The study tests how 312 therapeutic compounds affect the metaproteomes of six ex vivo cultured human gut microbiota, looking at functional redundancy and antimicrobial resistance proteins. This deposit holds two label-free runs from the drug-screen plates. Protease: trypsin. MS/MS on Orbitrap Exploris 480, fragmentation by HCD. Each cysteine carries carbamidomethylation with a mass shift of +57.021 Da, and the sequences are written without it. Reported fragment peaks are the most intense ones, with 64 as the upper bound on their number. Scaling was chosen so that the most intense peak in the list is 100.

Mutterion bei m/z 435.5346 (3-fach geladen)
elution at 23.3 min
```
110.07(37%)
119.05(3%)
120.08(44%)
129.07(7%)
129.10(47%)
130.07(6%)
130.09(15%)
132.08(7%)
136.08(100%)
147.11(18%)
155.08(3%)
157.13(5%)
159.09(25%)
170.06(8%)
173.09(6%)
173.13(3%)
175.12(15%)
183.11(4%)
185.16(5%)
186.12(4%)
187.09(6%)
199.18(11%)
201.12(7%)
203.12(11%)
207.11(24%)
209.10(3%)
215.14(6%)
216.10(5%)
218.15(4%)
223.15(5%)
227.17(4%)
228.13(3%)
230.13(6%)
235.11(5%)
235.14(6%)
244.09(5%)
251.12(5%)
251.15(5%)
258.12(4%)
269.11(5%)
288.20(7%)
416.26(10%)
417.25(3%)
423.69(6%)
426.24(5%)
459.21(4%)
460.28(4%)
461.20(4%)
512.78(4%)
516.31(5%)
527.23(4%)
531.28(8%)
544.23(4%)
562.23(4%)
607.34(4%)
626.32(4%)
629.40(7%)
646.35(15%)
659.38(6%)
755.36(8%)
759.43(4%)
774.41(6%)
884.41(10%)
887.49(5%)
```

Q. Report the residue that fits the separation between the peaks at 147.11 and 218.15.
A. Peak-to-peak difference 71.04; matches alanine (A), residue mass 71.04.

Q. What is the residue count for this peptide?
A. The peptide is 11 residues long.

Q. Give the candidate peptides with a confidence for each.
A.
- YAWEEAEHAAK | near certain

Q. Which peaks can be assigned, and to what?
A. imm. Y = 136.08, y1-H2O = 129.10, imm. H = 110.07, imm. W = 159.09, a2 = 207.11, y1 = 147.11, y1-NH3 = 130.09, y8 = 884.41, y7 = 755.36, y2-NH3 = 201.12, AW-CO internal = 230.13, y4 = 426.24, b2 = 235.11, y6 = 626.32, b9++ = 544.23, AW internal = 258.12, y9-NH3++ = 527.23, y2 = 218.15, HA internal = 209.10
Probable co-eluting peptide: FMHLDKDGAIR [z=3] - y1 = 175.12, y2 = 288.20, y4 = 416.26, y5 = 531.28, y6 = 659.38, y7 = 774.41, y8 = 887.49